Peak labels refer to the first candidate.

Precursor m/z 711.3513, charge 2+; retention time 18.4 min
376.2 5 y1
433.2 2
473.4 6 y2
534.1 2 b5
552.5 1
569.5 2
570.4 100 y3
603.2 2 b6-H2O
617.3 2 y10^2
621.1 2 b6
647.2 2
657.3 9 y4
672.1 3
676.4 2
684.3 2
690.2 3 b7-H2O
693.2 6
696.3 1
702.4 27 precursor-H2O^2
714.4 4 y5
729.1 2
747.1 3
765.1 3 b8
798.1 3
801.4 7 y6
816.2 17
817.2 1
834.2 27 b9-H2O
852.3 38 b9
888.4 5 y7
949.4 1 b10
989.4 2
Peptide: TSEDTSSGSPPK[TMT6plex]
Conf.: very high, 99%
Other possibilities: nothing close
Mods: a TMT 6/10/11-plex tag on K12; Chemical formula: C55[13C]4H97N14[15N]O25; Calculated monoisotopic mass: 1420.6885 Da; Error: -0.3 ppm; Intensity explained: 83%; Backbone bonds with an ion: 8 of 11; Species: Mus musculus; Precursor neutral mass: 1420.688 Da; Order not shown by the fragments: T1-S2, E3-T5

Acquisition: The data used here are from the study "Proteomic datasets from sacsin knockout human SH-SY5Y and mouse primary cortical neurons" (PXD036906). Sample source (organism): Mus musculus. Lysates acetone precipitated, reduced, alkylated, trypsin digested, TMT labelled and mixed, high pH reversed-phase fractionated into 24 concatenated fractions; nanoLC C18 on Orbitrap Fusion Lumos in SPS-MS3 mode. The protein sample was treated with trypsin for digestion. How were the ions fragmented? By CID. Fragment tolerance: 0.5 m/z.